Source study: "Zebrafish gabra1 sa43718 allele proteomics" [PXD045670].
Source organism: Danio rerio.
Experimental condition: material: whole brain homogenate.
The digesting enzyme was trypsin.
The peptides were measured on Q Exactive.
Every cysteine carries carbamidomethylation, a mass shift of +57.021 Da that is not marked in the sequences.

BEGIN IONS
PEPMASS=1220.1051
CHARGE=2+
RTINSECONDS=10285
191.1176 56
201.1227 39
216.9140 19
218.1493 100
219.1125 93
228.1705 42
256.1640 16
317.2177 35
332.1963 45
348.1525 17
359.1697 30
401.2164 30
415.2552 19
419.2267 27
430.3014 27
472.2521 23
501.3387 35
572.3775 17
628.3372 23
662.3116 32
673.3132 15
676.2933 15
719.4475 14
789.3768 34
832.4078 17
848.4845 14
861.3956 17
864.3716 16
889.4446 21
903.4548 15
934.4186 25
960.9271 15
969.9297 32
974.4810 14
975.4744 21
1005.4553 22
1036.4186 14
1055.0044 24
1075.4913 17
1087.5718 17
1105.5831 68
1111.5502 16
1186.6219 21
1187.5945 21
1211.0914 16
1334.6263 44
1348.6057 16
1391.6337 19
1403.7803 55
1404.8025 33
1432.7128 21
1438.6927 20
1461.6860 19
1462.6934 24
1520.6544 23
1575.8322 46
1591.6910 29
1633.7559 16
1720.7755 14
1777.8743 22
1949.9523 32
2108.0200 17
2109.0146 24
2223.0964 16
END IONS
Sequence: AFLSAGDSDGDGKIGAEEFAALVKA
Confidence: 0.99
Elemental formula: C107H167N27O38 | Bonds covered: 17 of 24 | From protein: Parvalbumin (pvalb1, Q804W0) | Protein positions: 85-109
Fragment matches: a2 = 191.1176, y2-NH3 = 201.1227, y2 = 218.1493, b2 = 219.1125, internal VK = 228.1705, internal AAL = 256.1640, y3 = 317.2177, b3 = 332.1963, internal EFA = 348.1525, b4-H2O = 401.2164, b4 = 419.2267, y4 = 430.3014, b5-H2O = 472.2521, y5 = 501.3387, y6 = 572.3775, b7 = 662.3116, y7 = 719.4475, y8 = 848.4845, b9 = 864.3716, y18^2 = 889.4446, b19^2 = 934.4186, b20-H2O^2 = 960.9271, b20^2 = 969.9297, y20^2 = 975.4744, b21^2 = 1005.4553, b11 = 1036.4186, y11-H2O = 1087.5718, y11 = 1105.5831, b23^2 = 1111.5502, parent-H2O^2 = 1211.0914, b14 = 1334.6263, b15 = 1391.6337, y14 = 1403.7803, b16 = 1462.6934, y16 = 1575.8322, b18 = 1720.7755, y18 = 1777.8743, y20 = 1949.9523, y22 = 2108.0200, y22 iso1 = 2109.0146